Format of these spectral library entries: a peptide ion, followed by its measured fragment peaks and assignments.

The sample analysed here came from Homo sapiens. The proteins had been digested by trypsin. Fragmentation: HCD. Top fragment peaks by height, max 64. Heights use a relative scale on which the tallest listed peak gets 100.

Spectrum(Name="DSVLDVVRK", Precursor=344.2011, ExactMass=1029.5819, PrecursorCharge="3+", mass_to_charge=np.array([72.082, 74.061, 84.045, 84.082, 86.097, 88.040, 102.092, 104.054, 110.072, 112.087, 115.051, 120.081, 123.118, 129.103, 130.050, 130.087, 143.118, 147.113, 156.078, 159.113, 169.097, 170.060, 175.072, 175.120, 183.113, 184.170, 185.165, 187.108, 200.140, 201.124, 203.067, 205.119, 213.160, 214.163, 229.119, 231.098, 239.103, 244.924, 251.180, 274.189, 284.125, 294.182, 296.955, 303.215, 307.860, 308.694, 310.971, 312.180, 325.816, 325.871, 326.047, 328.980, 365.235, 373.256, 402.284, 409.231, 414.769, 488.282, 501.352, 502.347, 540.269, 616.379, 655.298, 729.463]), i=np.array([58, 4, 6, 19, 100, 33, 63, 6, 4, 4, 6, 64, 9, 18, 14, 8, 6, 13, 7, 19, 4, 4, 28, 16, 9, 5, 19, 10, 10, 9, 9, 4, 4, 7, 12, 5, 4, 4, 11, 6, 5, 6, 19, 4, 6, 13, 12, 8, 4, 17, 5, 4, 28, 5, 19, 16, 4, 8, 20, 8, 8, 38, 7, 12]), ann=["immonium V", "y1^2+", "", "immonium K-17", "immonium L/I", "a1", "", "", "", "immonium R-17", "", "", "", "y1-18", "", "y1-17", "", "y1", "", "internal SV-28", "internal SV-18", "", "a2", "", "", "", "internal VL-28", "internal SV", "", "internal LD-28", "b2", "", "internal VL", "", "internal LD", "", "", "", "y4^2+", "", "b3-18", "", "", "y2", "", "y5^2+", "", "", "", "", "", "", "y6^2+", "", "y3", "", "y7^2+", "", "y4", "", "", "y5", "", "y6"])
Est. probability: 0.99

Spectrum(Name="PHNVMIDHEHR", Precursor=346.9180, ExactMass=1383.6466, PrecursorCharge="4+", mass_to_charge=np.array([102.056, 104.054, 110.072, 120.081, 129.103, 130.087, 136.062, 136.076, 147.113, 148.975, 152.057, 155.118, 158.093, 166.062, 172.116, 174.990, 175.119, 176.970, 183.150, 187.109, 200.140, 201.124, 202.108, 205.001, 207.113, 210.622, 211.144, 217.137, 218.151, 234.145, 235.120, 242.137, 244.166, 248.161, 251.007, 253.093, 260.197, 262.141, 267.109, 289.644, 290.665, 312.179, 315.185, 338.150, 343.189, 349.162, 356.685, 379.174, 394.695, 398.707, 403.701, 407.713, 420.240, 441.222, 448.231, 459.257, 464.723, 469.219, 483.268, 575.306, 578.279, 580.324, 693.308, 712.368]), i=np.array([10, 63, 74, 26, 63, 35, 71, 10, 74, 8, 96, 11, 11, 10, 9, 15, 65, 9, 21, 21, 12, 13, 17, 21, 27, 24, 12, 19, 20, 20, 100, 12, 18, 10, 14, 13, 11, 9, 9, 40, 34, 37, 11, 13, 10, 35, 33, 15, 10, 9, 21, 32, 9, 22, 22, 17, 23, 12, 72, 10, 23, 8, 24, 8]), ann=["immonium E", "immonium M", "immonium H", "", "", "", "", "", "", "", "", "", "y1-17", "", "", "", "y1", "", "", "", "", "", "", "", "", "", "", "", "", "", "b2", "", "", "", "", "", "", "", "", "y4^2+", "", "y2", "", "y5-18^2+", "", "b3", "", "", "y6-18^2+", "", "y6^2+", "", "", "y3", "b4", "", "", "y7^2+", "", "", "y4", "", "y5", ""])
Est. probability: 0.99

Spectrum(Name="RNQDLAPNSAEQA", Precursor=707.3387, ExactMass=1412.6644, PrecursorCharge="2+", mass_to_charge=np.array([101.072, 102.056, 110.072, 112.051, 129.066, 129.103, 130.087, 136.062, 147.113, 152.057, 155.082, 159.077, 169.134, 171.113, 175.119, 200.103, 201.087, 212.104, 218.114, 240.099, 241.082, 245.078, 252.109, 258.109, 281.125, 288.120, 299.135, 312.119, 325.151, 329.147, 330.128, 347.159, 352.162, 353.149, 370.174, 470.264, 481.207, 482.190, 489.742, 498.748, 499.213, 514.238, 516.248, 525.261, 573.739, 597.776, 610.262, 627.328, 670.365, 681.341, 698.359, 716.322, 783.388, 787.356, 909.458, 968.491, 978.471, 996.490, 1039.531, 1050.503, 1057.487, 1067.523, 1168.575, 1196.569]), i=np.array([7, 5, 5, 2, 4, 5, 2, 7, 4, 5, 2, 2, 2, 2, 5, 26, 27, 12, 16, 19, 2, 2, 2, 5, 14, 2, 9, 7, 3, 7, 5, 3, 6, 2, 6, 3, 3, 3, 8, 8, 12, 20, 4, 3, 2, 2, 2, 23, 15, 3, 100, 14, 4, 4, 10, 3, 4, 8, 9, 2, 2, 16, 8, 23]), ann=["immonium Q", "immonium E", "", "", "", "", "", "", "", "", "", "internal SA", "", "", "", "y2-18", "y2-17", "internal PN", "y2", "internal EQ-18", "", "", "", "internal EQ", "internal PNS-18", "internal SAE", "internal PNS", "", "", "y3-18", "y3-17", "y3", "", "", "internal APNS", "", "", "", "b9-18^2+", "b9^2+", "internal PNSAE", "b4", "", "b10-18^2+", "", "", "", "b5", "a6", "", "b6", "y7", "", "y8", "b8", "a9", "b9-18", "b9", "a10", "b10-17", "", "b10", "a11", "b11"])
Est. probability: 0.99